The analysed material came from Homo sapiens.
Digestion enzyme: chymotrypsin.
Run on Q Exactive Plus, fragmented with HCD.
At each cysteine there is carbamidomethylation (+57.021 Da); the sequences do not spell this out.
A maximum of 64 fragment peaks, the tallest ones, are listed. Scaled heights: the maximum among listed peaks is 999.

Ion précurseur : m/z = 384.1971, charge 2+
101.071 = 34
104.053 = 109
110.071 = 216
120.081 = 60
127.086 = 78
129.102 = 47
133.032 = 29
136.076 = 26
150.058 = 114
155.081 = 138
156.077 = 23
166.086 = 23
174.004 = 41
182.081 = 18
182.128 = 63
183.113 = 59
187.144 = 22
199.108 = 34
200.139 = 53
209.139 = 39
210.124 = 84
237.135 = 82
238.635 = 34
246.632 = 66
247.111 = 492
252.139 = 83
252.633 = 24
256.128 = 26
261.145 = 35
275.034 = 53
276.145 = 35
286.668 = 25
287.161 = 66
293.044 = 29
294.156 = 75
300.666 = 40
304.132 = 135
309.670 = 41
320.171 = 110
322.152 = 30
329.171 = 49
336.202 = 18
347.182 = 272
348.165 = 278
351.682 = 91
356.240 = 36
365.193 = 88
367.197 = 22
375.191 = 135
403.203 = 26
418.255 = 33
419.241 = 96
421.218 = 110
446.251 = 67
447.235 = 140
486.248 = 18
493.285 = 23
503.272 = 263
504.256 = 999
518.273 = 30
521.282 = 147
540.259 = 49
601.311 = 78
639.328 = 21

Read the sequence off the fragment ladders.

The precursor m/z of 384.1971 at charge 2+ translates to a neutral mass of 766.380 Da.

y ladder, read from the C-terminal end, beginning with water plus a proton (19.018):
y1 150.058: +131.040 = M
y2 247.111: +97.053 = P
y3 304.132: +57.021 = G
y4 403.203: +99.071 = V
y5 540.259: +137.056 = H
y6 639.328: +99.069 = V
Going from the last y ion to the whole peptide (MH+): 128.06 = Q

Stepping through the b ions from the N-terminus, beginning from a proton (1.007):
b ion 365.193: +364.186 = an unread stretch
b ion 521.282: +156.089 = a mass that would fit R, or G + V
Subtracting water and the last b ion from MH+: 228.09 = a mass that would fit D + L/I, or E + V, or M + P, or N + N

The sequence assigned to this spectrum is QVHVGPM, and its computed mass is 766.380 Da.

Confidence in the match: 99%
Fragment matches: y1 (150.058); y2 (247.111); y3 (304.132); y4 (403.203); y5 (540.259); y6 (639.328); y6++ (320.171); b3 (365.193); b5 (521.282); b5++ (261.145); b6++ (309.670); b2-H2O (210.124); b3-H2O (347.182); b3-NH3 (348.165); b4-H2O (446.251); b4-NH3 (447.235); b5-H2O (503.272); b5-NH3 (504.256); b5-H2O++ (252.139); b5-NH3++ (252.633); b6-NH3 (601.311); b6-H2O++ (300.666); a1 (101.071); a2 (200.139); a5 (493.285); p-H2O++ (375.191); int(GP-CO) (127.086); int(GP) (155.081); int(VH-CO) (209.139); int(VH) (237.135); int(HVG) (294.156); int(VHV) (336.202); immonium M (104.053); immonium H (110.071)